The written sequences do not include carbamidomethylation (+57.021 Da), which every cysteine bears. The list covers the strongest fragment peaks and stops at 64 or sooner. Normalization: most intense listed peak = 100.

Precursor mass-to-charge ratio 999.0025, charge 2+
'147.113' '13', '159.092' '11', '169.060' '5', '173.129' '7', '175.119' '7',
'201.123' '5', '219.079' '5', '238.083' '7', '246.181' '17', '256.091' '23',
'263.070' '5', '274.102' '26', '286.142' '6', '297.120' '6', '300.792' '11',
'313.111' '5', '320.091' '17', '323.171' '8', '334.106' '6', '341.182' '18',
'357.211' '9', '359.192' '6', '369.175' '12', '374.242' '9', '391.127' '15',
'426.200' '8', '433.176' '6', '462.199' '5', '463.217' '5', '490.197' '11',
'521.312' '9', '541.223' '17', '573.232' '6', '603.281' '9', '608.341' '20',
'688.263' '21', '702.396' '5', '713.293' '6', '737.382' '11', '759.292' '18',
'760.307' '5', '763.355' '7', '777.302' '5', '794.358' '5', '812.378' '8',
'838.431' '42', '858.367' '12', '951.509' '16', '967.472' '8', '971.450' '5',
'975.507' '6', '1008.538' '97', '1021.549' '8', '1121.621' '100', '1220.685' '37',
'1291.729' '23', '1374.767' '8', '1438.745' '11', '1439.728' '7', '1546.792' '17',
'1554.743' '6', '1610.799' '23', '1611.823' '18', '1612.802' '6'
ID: EGSIGDM[Oxidation]AVLGITESFQVK, 99%
Elemental formula: C86H141N21O31S
Calculated monoisotopic mass: 1995.9823 Da
Intensity explained: 76%
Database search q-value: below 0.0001
Observed mass: 1995.990 Da
Residues whose order the peaks leave open: E1-S3, G5-D6
Annotated peaks: [(147.113, "y1"), (246.181, "y2"), (374.242, "y3"), (521.312, "y4"), (608.341, "y5"), (737.382, "y6"), (838.431, "y7"), (951.509, "y8"), (1008.538, "y9"), (1121.621, "y10"), (1220.685, "y11"), (1291.729, "y12"), (1438.745, "y13"), (1610.799, "y15"), (274.102, "b3"), (777.302, "b8"), (357.211, "y3-NH3"), (1374.767, "y13-CH4SO"), (169.060, "b2-H2O"), (256.091, "b3-H2O"), (369.175, "b4-H2O"), (426.200, "b5-H2O"), (541.223, "b6-H2O"), (688.263, "b7-H2O"), (759.292, "b8-H2O"), (812.378, "b9-CH4SO"), (858.367, "b9-H2O"), (971.450, "b10-H2O"), (173.129, "internal SI-CO"), (201.123, "internal SI"), (219.079, "internal M[Oxidation]A"), (263.070, "internal DM[Oxidation]"), (286.142, "internal IGD"), (320.091, "internal GDM[Oxidation]"), (334.106, "internal DM[Oxidation]A"), (391.127, "internal GDM[Oxidation]A"), (433.176, "internal IGDM[Oxidation]")]

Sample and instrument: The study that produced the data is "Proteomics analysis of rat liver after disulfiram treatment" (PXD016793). Sample species: Rattus norvegicus. Conditions of this sample: strain: Sprague-Dawley; material: liver; treatment: none (standard diet alone); dose: 0 mg/kg body weight; medium: standard diet; time: 12 weeks. The peptides result from digestion with trypsin. The peptide ions were fragmented by HCD; the mass spectrometer was Q Exactive.